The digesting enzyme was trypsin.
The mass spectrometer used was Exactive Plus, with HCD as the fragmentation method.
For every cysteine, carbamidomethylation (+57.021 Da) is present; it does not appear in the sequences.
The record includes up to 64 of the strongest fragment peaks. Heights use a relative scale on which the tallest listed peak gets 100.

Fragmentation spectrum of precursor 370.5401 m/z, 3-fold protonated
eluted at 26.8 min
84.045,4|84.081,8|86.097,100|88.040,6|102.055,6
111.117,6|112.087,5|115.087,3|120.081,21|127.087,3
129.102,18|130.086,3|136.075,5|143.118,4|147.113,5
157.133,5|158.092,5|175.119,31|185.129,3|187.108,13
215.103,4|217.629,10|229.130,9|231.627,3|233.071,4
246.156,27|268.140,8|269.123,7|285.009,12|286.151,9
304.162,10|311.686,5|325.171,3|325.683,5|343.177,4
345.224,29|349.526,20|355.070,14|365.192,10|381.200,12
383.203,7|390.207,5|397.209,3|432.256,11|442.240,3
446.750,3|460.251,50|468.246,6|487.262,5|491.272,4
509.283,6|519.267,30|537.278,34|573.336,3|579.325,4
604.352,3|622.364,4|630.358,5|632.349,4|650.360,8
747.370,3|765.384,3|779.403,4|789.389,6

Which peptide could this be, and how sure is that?
ERPPGLDVAR - very high, 99%

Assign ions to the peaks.
86.097 = L/I immonium, 460.251 = y4, 537.278 = b5, 175.119 = y1, 519.267 = b5-H2O, 345.224 = y3, 246.156 = y2, 187.108 = internal DV-CO, 365.192 = b3-H2O, 286.151 = b2, 229.130 = y2-NH3, 268.140 = b2-H2O, 650.360 = b6, 269.123 = b2-NH3, 383.203 = b3, 509.283 = a5, 88.040 = D immonium, 468.246 = b9^2+, 102.055 = a1, 630.358 = y6, 158.092 = y1-NH3, 325.683 = b6^2+, 112.087 = R-NH3 immonium, 215.103 = internal DV, 84.045 = E-H2O immonium, 622.364 = a6, 632.349 = b6-H2O, 765.384 = b7, 231.627 = b4-H2O^2+, 573.336 = y5, 442.240 = y4-H2O